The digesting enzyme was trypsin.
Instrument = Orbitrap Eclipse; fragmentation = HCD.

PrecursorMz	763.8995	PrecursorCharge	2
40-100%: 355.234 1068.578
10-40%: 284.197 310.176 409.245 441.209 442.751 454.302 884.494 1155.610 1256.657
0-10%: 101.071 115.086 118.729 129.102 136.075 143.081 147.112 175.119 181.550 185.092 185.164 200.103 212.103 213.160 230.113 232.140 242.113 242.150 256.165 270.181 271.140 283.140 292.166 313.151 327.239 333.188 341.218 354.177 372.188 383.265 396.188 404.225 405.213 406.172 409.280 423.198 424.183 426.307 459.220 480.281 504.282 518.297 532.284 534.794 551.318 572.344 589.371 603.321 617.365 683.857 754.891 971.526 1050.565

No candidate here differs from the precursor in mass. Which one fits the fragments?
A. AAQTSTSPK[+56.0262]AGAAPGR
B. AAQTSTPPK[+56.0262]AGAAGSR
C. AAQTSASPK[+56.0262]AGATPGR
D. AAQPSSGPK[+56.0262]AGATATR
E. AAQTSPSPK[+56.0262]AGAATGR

E, sequence AAQTSPSPK[+56.0262]AGAATGR. Tally of matched b and y ions: 10 for A, 9 for B, 10 for C, 4 for D and 17 for E.

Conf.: high, 90%
What each peak is:
y1 +R 175.119
y2 +G 232.140
y3 +T 333.188
y4 +A 404.225
y6 +GA 532.284
y7 +A 603.321
y9 +PK[+56.0262] 884.494
y9^2 442.751
y10 +S 971.526
y11 +P 1068.578
y11^2 534.794
y12 +S 1155.610
y13 +T 1256.657
b2 +AA 143.081
b3 +Q 271.140
b4 +T 372.188
b5 +S 459.220
y11-H2O 1050.565
y14-H2O^2 683.857
b4-H2O 354.177
b5-H2O 441.209
a2 115.086
precursor-H2O^2 754.891
int SP 185.092
int AQ 200.103
int QT-H2O 212.103
int QT 230.113
int K[+56.0262]A 256.165
Q immonium 101.071